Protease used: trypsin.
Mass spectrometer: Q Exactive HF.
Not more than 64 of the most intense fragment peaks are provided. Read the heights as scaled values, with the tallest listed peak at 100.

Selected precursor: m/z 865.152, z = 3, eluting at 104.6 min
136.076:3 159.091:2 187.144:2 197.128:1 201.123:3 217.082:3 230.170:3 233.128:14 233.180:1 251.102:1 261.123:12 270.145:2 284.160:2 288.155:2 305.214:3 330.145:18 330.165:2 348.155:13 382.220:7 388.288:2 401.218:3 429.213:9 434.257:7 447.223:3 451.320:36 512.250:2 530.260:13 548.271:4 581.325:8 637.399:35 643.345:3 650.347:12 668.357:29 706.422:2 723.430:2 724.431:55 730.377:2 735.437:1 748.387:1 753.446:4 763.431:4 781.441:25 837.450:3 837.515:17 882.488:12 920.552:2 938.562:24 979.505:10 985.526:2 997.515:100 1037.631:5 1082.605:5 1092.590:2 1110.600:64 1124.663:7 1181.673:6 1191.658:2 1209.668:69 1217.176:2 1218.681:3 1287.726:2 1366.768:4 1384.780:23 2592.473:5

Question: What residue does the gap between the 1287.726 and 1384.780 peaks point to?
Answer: A residue mass of 97.053, that of proline (P), matches the observed gap of 97.054.

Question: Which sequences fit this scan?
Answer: [+304.2071]-EFSITDLVPYSVTLSWK[+304.2071]
Confidence: secure

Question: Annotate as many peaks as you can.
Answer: imm Y at 136.076, imm W at 159.091, VP internal at 197.128, SI internal at 201.123, TD internal at 217.082, PY-CO internal at 233.128, YS internal at 251.102, PY internal at 261.123, SVT-H2O internal at 270.145, SVT internal at 288.155, whole tag at 305.214, PYS-H2O internal at 330.145, ITD internal at 330.165, PYS internal at 348.155, b1 at 434.257, VPYS internal at 447.223, y1 at 451.320, PYSVT internal at 548.271, b2 at 581.325, y2 at 637.399, b3-H2O at 650.347, b3 at 668.357, y3-H2O at 706.422, y3 at 724.431, a4 at 753.446, b4-H2O at 763.431, b4 at 781.441, y4 at 837.515, b5 at 882.488, y5-H2O at 920.552, y5 at 938.562, b6-H2O at 979.505, b6 at 997.515, y6 at 1037.631, a7 at 1082.605, b7-H2O at 1092.590, b7 at 1110.600, y7 at 1124.663, a8 at 1181.673, b8-H2O at 1191.658, b8 at 1209.668, y8 at 1287.726, y9-H2O at 1366.768, y9 at 1384.780

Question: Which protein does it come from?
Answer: Heat shock 70 kDa protein 4L (Hspa4l, F7F2F3), residues 570 to 586.